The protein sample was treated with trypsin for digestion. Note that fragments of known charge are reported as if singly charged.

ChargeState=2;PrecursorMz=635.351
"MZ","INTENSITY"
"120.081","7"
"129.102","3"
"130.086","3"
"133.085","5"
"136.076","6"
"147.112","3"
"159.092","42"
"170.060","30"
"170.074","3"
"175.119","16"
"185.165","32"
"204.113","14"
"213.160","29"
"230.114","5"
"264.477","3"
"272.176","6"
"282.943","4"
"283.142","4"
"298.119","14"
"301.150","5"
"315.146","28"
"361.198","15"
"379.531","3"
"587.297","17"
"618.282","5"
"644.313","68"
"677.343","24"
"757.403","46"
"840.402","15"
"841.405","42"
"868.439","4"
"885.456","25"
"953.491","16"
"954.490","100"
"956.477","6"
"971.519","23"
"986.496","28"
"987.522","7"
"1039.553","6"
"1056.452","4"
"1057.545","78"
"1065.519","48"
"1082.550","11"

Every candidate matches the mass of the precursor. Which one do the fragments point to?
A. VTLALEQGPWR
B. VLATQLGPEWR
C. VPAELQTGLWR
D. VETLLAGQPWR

Best fit: B
Matched b and y fragment ions: 4 for A, 9 for B, 2 for C and 2 for D.

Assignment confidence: near certain, 99%
Ions assigned:
ion	m/z
immonium W	159.09
y1	175.12
a2	185.17
b2	213.16
TQ internal	230.11
ATQ-H2O internal	283.14
ATQ internal	301.15
y2	361.20
y4	587.30
y5	644.31
y6	757.40
y7-NH3	868.44
y7	885.46
y8	986.50
y9	1057.55